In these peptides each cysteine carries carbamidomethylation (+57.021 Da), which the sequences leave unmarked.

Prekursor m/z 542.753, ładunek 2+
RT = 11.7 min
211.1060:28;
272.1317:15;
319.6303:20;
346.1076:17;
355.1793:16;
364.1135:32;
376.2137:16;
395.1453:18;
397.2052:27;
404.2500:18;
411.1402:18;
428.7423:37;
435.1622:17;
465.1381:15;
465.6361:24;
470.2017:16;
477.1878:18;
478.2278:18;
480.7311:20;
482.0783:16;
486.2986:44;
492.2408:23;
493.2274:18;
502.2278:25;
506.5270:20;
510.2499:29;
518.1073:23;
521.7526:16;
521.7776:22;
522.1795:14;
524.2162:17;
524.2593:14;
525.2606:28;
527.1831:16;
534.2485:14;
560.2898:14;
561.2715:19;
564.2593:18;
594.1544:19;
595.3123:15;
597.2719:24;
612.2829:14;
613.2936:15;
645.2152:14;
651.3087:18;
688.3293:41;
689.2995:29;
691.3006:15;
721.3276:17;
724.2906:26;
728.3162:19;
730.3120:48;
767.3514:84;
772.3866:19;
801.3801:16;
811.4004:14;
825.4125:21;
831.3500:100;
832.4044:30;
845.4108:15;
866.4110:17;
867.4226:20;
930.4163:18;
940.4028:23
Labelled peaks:
y3 +YSK 397.21
y6 +DM[+15.9949]A 730.31
y7 +T 831.35
y8 +V 930.42
y5-H2O 597.27
parent-NH3^2+ 534.25
Shortlist:
  GPVTDM[+15.9949]AYSK | 0.90
Mods: oxidation on M6; Elemental formula: C46H73N11O17S; Intensity explained: 16%; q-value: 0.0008; Neutral mass: 1083.491 Da

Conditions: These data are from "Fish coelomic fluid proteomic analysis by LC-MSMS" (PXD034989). The protease used was trypsin. Instrument: timsTOF Pro.